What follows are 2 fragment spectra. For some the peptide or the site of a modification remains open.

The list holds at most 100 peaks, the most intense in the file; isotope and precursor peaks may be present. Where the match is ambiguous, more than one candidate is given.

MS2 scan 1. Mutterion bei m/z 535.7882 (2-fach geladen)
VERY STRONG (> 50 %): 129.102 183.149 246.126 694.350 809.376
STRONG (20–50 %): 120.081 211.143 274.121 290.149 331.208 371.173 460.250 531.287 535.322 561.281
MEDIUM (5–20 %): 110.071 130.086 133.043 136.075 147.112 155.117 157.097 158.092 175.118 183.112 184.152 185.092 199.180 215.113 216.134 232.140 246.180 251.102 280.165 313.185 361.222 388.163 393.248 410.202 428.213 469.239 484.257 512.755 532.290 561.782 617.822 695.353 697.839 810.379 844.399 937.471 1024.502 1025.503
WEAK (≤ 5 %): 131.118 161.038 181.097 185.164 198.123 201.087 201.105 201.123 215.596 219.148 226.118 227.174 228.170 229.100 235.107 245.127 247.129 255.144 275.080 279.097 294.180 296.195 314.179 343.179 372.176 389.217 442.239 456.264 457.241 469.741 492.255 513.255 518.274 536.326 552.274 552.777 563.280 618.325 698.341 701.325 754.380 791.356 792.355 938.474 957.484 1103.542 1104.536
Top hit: LLNC(cam)LYFK
Probability: 35%
Also possible: ILNC(cam)IYFK [35%]
Leucine and isoleucine cannot be told apart here.
Ion assignments for the first candidate: 147.112 = y1; 294.180 = y2; 457.241 = y3; 844.399 = y6; 957.484 = y7; 227.174 = b2; 129.102 = y1-18; 130.086 = y1-17; 199.180 = a2; 120.081 = immonium F; 133.043 = immonium C(cam); 136.075 = immonium Y

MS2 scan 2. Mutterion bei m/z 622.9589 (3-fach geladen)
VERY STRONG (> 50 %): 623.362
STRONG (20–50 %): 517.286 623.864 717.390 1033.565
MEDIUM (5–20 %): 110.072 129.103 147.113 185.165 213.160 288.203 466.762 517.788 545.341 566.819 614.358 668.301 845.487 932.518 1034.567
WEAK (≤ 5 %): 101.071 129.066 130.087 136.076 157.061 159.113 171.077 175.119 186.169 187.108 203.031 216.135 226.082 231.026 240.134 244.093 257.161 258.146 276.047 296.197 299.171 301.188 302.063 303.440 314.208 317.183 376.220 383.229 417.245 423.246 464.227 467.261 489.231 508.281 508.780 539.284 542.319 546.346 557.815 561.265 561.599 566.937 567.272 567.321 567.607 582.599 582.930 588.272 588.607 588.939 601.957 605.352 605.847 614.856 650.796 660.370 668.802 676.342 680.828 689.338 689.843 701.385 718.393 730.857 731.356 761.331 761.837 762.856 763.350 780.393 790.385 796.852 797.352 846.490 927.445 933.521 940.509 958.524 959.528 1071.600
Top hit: C(cam)VVMHEALHNHYTQK
Probability: 90%
Also possible: -
Calculated monoisotopic mass: 1865.8665 Da
Intensity explained: 11%
Ion assignments: 147.113 = y1; 376.220 = y3; 539.284 = y4; 676.342 = y5; 790.385 = y6; 927.445 = y7; 464.227 = y7^2+; 689.338 = y11^2+; 796.852 = b13^2+; 129.103 = y1-18; 130.087 = y1-17; 257.161 = y2-18; 258.146 = y2-17; 680.828 = y11-17^2+; 101.071 = immonium Q; 110.072 = immonium H; 136.076 = immonium Y; 689.843 = y11^2+ M+1; 797.352 = b13^2+ M+1

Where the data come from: The peptides come from proteins digested with trypsin. Spectrometer: Q Exactive HF-X.